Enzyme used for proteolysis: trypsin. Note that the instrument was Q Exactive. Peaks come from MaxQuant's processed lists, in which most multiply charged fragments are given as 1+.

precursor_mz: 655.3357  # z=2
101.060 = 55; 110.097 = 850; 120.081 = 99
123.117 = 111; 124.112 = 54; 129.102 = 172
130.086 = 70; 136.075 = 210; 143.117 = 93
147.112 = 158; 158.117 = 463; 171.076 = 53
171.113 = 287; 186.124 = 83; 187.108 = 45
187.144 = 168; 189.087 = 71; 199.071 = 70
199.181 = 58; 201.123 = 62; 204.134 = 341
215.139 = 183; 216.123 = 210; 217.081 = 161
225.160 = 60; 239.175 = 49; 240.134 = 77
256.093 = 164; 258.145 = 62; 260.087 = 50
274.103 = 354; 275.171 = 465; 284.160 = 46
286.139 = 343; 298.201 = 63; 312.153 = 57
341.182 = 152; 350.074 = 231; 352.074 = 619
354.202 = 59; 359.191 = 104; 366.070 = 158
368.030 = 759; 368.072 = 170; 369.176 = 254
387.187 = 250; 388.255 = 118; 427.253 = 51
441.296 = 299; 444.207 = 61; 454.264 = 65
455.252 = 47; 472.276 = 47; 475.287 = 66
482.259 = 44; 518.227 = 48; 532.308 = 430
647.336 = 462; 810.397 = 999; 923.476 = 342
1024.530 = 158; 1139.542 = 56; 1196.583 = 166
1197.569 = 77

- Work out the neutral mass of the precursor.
  It comes to 1308.657 Da, via (m/z − 1.00728) × 2.

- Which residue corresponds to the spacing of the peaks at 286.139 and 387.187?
  The match is threonine (T): gap 101.048, residue mass 101.048.

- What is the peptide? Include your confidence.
  IGDTLYDGSLAGK
ID confidence: 99%

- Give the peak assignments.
  y8 (810.397), y3 (275.171), y7 (647.336), y6 (532.308), GDT internal (274.103), b3 (286.139), y9 (923.476), y2 (204.134), b2 (171.113), b4-18 (369.176), b4 (387.187), immonium Y (136.075), TL internal (215.139), y1-18 (129.102), TL-28 internal (187.144), y12 (1196.583), GDT-18 internal (256.093), DT internal (217.081), y10 (1024.530), y1 (147.112), y4 (388.255), a4 (359.191), a2 (143.117), y2-18 (186.124), DT-28 internal (189.087), y1-17 (130.086), DT-18 internal (199.071), y5 (475.287), SL internal (201.123), a3 (258.145), DGS internal (260.087), y2-17 (187.108), b5-18 (482.259)

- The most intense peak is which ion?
  m/z 810.397: y8, the last 8 residues (YDGSLAGK), charge 1+.